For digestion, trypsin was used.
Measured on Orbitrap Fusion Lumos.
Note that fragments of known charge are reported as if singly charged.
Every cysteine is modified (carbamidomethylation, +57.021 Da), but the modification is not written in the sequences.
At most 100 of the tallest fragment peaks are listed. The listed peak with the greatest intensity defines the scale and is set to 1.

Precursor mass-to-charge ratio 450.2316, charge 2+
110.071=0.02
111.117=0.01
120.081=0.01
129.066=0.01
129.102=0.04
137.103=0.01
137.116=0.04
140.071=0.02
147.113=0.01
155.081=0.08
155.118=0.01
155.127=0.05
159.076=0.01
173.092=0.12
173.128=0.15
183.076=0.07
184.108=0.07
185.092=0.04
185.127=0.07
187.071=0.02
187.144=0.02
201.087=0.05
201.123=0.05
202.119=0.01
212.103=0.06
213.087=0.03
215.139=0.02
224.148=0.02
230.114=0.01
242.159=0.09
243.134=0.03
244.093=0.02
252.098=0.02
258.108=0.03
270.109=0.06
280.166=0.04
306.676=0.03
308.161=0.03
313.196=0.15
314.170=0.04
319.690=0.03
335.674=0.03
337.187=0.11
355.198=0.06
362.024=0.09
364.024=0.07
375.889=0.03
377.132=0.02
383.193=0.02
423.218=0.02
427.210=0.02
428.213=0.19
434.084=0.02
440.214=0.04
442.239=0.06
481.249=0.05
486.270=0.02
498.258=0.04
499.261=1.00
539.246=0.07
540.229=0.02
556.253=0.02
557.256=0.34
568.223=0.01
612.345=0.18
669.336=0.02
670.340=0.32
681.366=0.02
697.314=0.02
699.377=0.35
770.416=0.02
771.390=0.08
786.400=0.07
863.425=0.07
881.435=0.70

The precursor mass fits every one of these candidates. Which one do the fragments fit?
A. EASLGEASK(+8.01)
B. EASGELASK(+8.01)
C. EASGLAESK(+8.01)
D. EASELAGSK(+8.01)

Candidate A: EASLGEASK(+8.01).

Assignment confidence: high
Assignments: 137.116 -> y1-H2O, 155.127 -> y1, 159.076 -> int. AS, 173.092 -> a2, 173.128 -> int. SL-CO, 183.076 -> b2-H2O, 187.071 -> int. GE, 201.087 -> b2, 201.123 -> int. SL, 224.148 -> y2-H2O, 242.159 -> y2, 258.108 -> int. GEA, 270.109 -> b3-H2O, 306.676 -> y6²⁺, 313.196 -> y3, 383.193 -> b4-H2O, 440.214 -> b5-H2O, 442.239 -> y4, 481.249 -> y5-H2O, 499.261 -> y5, 612.345 -> y6, 681.366 -> y7-H2O, 699.377 -> y7, 770.416 -> y8